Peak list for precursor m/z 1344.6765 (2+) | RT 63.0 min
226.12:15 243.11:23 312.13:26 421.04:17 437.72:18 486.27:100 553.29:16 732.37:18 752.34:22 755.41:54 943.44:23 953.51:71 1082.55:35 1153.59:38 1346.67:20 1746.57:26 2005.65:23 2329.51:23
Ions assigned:
- y4, 486.27
- y9, 953.51
- y7, 755.41
- y11, 1153.59
- y10, 1082.55
- b3-H2O, 312.13
- b2, 243.11
- internal PQ, 226.12
Top candidate: NQSITSGYETILEVAEPTPATPQNK
Conf.: 0.90
Modified residues: none; Chemical formula: C116H186N30O43; Monoisotopic mass: 2687.3290 Da; Precursor error: +3.5 ppm; Matched intensity: 64%; Backbone bonds with an ion: 6 of 24; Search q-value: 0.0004; Residues the ladder does not order: N1-Q2, S3-V14, P17-T18, P19-T21, P22-K25

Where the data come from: Proteins were digested with trypsin. Peptides were fragmented with HCD.